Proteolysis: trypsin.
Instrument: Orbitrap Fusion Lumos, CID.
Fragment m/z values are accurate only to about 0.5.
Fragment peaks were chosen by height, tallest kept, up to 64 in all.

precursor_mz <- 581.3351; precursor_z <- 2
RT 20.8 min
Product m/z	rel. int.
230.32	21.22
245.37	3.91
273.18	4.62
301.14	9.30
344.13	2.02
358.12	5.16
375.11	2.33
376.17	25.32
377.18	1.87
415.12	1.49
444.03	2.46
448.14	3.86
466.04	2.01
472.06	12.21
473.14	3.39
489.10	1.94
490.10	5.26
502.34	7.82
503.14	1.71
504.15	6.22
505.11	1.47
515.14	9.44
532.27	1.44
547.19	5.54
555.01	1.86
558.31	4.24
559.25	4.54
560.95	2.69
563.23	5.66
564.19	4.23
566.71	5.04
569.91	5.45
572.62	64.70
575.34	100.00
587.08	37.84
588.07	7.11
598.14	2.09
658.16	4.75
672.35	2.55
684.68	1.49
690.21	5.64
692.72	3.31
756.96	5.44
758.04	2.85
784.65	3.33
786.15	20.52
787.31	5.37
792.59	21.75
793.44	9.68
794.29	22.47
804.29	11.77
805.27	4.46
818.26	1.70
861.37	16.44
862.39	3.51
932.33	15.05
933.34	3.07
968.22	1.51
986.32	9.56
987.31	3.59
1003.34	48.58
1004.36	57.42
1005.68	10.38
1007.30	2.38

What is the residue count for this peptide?
7 residues in total.

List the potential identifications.
(tmt)-AGNDAQK(tmt) [0.99]

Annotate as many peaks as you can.
a1 at 273.18, b1 at 301.14, y1 at 376.17, y1 iso1 at 377.18, a3 at 444.03, b3 at 472.06, b3 iso1 at 473.14, y2 at 504.15, y2 iso1 at 505.11, prec-H2O(2+) at 572.62, y3 at 575.34, b4 at 587.08, b4 iso1 at 588.07, b5 at 658.16, y4-H2O at 672.35, y4 at 690.21, b6 at 786.15, y5 at 804.29, y5 iso1 at 805.27, y6 at 861.37, y6 iso1 at 862.39

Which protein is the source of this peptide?
Nicotinamide/nicotinic acid mononucleotide adenylyltransferase 1 (NMNAT1, Q9HAN9), residues 189 to 195.